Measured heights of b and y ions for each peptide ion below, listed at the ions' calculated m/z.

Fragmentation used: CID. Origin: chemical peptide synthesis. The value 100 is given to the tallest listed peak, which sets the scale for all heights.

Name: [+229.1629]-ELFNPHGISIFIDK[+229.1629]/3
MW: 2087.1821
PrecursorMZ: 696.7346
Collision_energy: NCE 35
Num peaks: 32
302.697 2 y3 2+
359.213 3 b1
376.276 37 y1
472.297 6 b2
476.289 1 y6 2+
484.264 34 b6 2+
491.303 33 y2
512.774 100 b7 2+
569.316 85 b8 2+
604.387 76 y3
612.832 34 b9 2+
619.365 6 b3
629.871 3 y9 2+
669.374 49 b10 2+
678.398 11 y10 2+
733.408 47 b4
735.419 4 y11 2+
742.909 65 b11 2+
751.455 86 y4
799.451 32 b12 2+
808.954 1 y12 2+
830.461 2 b5
856.964 24 b13 2+
864.539 26 y5
865.496 11 y13 2+
951.571 52 y6
967.520 11 b6
1024.541 1 b7
1064.655 6 y7
1121.677 24 y8
1137.625 1 b8
1258.736 1 y9

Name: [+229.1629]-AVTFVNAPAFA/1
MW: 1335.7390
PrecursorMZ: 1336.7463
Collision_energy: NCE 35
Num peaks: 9
400.276 3 b2
501.323 8 b3
648.392 19 b4
747.460 31 b5
861.503 58 b6
932.540 100 b7
1029.593 2 b8
1100.630 14 b9
1247.699 26 b10

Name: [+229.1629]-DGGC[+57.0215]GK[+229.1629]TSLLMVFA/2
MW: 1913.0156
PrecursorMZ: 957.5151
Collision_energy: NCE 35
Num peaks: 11
345.197 4 b1
611.319 4 b8 2+
667.861 14 b9 2+
724.403 53 b10 2+
789.923 84 b11 2+
839.457 100 b12 2+
912.991 39 b13 2+
1033.550 1 b6
1334.714 3 b9
1447.798 2 b10
1569.833 4 y13

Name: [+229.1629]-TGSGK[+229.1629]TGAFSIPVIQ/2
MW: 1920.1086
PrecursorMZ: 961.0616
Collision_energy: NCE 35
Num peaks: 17
456.282 18 y4
559.832 3 b8 2+
569.366 1 y5
633.366 9 b9 2+
676.882 46 b10 2+
733.424 100 b11 2+
781.951 11 b12 2+
831.485 87 b13 2+
874.503 11 y8
888.027 90 b14 2+
889.551 4 b5
931.525 2 y9
990.598 1 b6
1118.657 4 b8
1265.725 4 b9
1352.757 6 b10
1465.842 37 b11

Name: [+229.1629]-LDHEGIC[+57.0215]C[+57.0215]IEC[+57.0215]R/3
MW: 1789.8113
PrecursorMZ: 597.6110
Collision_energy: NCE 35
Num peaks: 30
175.119 2 y1
289.142 2 y4 2+
298.174 18 b3 2+
335.150 35 y2
343.254 5 b1
362.695 38 b4 2+
369.157 2 y5 2+
391.206 100 b5 2+
447.748 29 b6 2+
449.172 25 y6 2+
458.281 44 b2
464.192 31 y3
505.714 6 y7 2+
527.763 35 b7 2+
534.225 5 y8 2+
577.276 31 y4
607.778 11 b8 2+
664.320 18 b9 2+
667.276 4 y10 2+
724.383 12 b4
728.842 32 b10 2+
737.307 48 y5
781.404 12 b5
808.857 8 b11 2+
894.488 21 b6
897.338 70 y6
1010.422 7 y7
1054.519 2 b7
1067.443 20 y8
1196.486 2 y9

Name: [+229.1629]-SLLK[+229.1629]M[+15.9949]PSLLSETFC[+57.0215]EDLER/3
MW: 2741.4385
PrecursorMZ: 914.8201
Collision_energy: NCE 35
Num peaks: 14
417.246 29 y3
450.818 29 b4 2+
532.273 14 y4
672.920 29 b8 2+
729.462 43 b9 2+
821.346 14 y6
837.499 29 b11 2+
888.023 100 b12 2+
1069.462 29 y8
1163.607 57 b16 2+
1284.671 14 b18 2+
1285.536 71 y10
1398.621 14 y11
1695.789 14 y14

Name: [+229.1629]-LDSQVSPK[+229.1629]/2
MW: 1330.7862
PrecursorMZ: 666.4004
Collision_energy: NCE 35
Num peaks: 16
330.218 1 y4 2+
343.254 16 b1
376.276 32 y1
458.281 100 b2
473.328 98 y2
495.277 1 y7 2+
545.313 18 b3
560.361 51 y3
659.429 30 y4
673.372 31 b4
772.440 56 b5
787.488 12 y5
859.472 58 b6
874.520 78 y6
956.525 5 b7
989.547 27 y7

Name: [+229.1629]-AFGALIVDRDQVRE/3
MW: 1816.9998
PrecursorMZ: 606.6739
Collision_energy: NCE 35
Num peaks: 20
301.207 5 b1
304.162 2 y2
403.230 9 y3
448.276 2 b2
459.225 5 y7 2+
505.297 5 b3
531.289 40 y4
565.302 12 y9 2+
576.334 21 b4
586.853 16 b9 2+
644.367 100 b10 2+
646.315 12 y5
685.873 7 y12 2+
689.418 37 b5
708.396 23 b11 2+
757.930 26 b12 2+
759.407 19 y13 2+
802.502 21 b6
901.571 12 b7
1016.598 21 b8

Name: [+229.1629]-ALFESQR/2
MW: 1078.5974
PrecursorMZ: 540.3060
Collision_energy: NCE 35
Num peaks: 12
175.119 12 y1
301.207 17 b1
303.178 3 y2
390.210 70 y3
414.291 24 b2
519.252 11 y4
561.360 28 b3
666.321 19 y5
690.402 100 b4
777.434 19 b5
779.405 24 y6
905.493 20 b6

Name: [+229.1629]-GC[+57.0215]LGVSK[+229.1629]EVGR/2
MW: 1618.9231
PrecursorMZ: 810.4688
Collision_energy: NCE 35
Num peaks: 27
287.192 31 b1
331.209 59 y3
447.222 60 b2
452.774 7 y6 2+
460.251 12 y4
502.309 7 y7 2+
530.819 19 y8 2+
560.306 33 b3
580.847 12 b7 2+
587.361 22 y9 2+
617.328 84 b4
645.368 64 b8 2+
667.377 14 y10 2+
694.902 69 b9 2+
716.396 52 b5
723.413 100 b10 2+
803.428 17 b6
817.509 17 y5
904.541 79 y6
1003.610 26 y7
1060.631 78 y8
1160.686 17 b7
1173.715 33 y9
1289.729 90 b8
1333.746 22 y10
1388.797 14 b9
1445.819 47 b10

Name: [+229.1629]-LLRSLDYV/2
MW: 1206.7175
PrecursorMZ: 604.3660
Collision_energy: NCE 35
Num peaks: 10
281.150 1 y2
343.254 2 b1
350.239 2 b4 2+
406.781 1 b5 2+
456.338 2 b2
464.295 100 b6 2+
545.827 13 b7 2+
752.394 1 y6
865.478 2 y7
927.582 1 b6

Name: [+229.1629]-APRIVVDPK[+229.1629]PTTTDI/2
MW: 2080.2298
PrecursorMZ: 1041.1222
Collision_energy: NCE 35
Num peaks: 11
647.325 1 y6
717.964 5 b9 2+
817.014 1 b11 2+
865.582 2 b6
867.538 2 b12 2+
891.022 1 y14 2+
918.061 1 b13 2+
975.575 33 b14 2+
980.609 100 b7
1101.635 64 y8
1434.920 2 b9